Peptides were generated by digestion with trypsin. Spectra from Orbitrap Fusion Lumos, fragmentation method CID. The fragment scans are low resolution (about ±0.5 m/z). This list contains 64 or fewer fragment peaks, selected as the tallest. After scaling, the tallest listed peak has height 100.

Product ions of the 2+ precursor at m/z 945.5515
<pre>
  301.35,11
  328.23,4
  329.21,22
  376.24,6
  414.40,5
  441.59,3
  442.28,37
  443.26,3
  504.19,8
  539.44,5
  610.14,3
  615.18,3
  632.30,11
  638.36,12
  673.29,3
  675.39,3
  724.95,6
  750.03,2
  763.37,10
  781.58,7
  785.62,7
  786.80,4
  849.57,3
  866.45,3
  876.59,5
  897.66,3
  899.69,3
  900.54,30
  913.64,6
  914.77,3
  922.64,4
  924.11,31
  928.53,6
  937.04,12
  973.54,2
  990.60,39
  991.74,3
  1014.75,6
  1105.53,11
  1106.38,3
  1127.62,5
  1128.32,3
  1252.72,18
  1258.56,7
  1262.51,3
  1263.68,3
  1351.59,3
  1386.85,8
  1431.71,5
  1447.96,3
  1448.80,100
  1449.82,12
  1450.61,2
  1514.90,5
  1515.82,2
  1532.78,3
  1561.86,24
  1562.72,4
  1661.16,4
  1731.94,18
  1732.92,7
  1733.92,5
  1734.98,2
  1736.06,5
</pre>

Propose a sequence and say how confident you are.
(tmt)-VLPVFDNLMQQK(tmt) (99%)

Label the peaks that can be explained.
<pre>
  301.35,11 a1
  328.23,4 none
  329.21,22 b1
  376.24,6 y1
  414.40,5 a2
  441.59,3 none
  442.28,37 b2
  443.26,3 b2 M+1
  504.19,8 y2
  539.44,5 b3
  610.14,3 none
  615.18,3 none
  632.30,11 y3
  638.36,12 b4
  673.29,3 none
  675.39,3 none
  724.95,6 y10++
  750.03,2 none
  763.37,10 y4
  781.58,7 y11++
  785.62,7 b5
  786.80,4 b5 M+1
  849.57,3 none
  866.45,3 none
  876.59,5 y5
  897.66,3 none
  899.69,3 none
  900.54,30 b6
  913.64,6 none
  914.77,3 none
  922.64,4 none
  924.11,31 none
  928.53,6 none
  937.04,12 none
  973.54,2 y6-NH3
  990.60,39 y6
  991.74,3 y6 M+1
  1014.75,6 b7
  1105.53,11 y7
  1106.38,3 y7 M+1
  1127.62,5 b8
  1128.32,3 none
  1252.72,18 y8
  1258.56,7 b9
  1262.51,3 none
  1263.68,3 none
  1351.59,3 y9
  1386.85,8 b10
  1431.71,5 y10-NH3
  1447.96,3 none
  1448.80,100 y10
  1449.82,12 y10 M+1
  1450.61,2 none
  1514.90,5 b11
  1515.82,2 b11 M+1
  1532.78,3 none
  1561.86,24 y11
  1562.72,4 y11 M+1
  1661.16,4 none
  1731.94,18 none
  1732.92,7 none
  1733.92,5 none
  1734.98,2 none
  1736.06,5 none
</pre>

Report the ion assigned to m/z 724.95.
m/z 724.95 is assigned as y10++, that is, the last 10 residues (PVFDNLMQQK), charge 2+.

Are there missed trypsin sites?
Zero missed sites.

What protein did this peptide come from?
Cathepsin D (CTSD, P07339), residues 211 to 222.

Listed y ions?
y1, y2, y3, y4, y5, y6, y7, y8, y9, y10 and y11.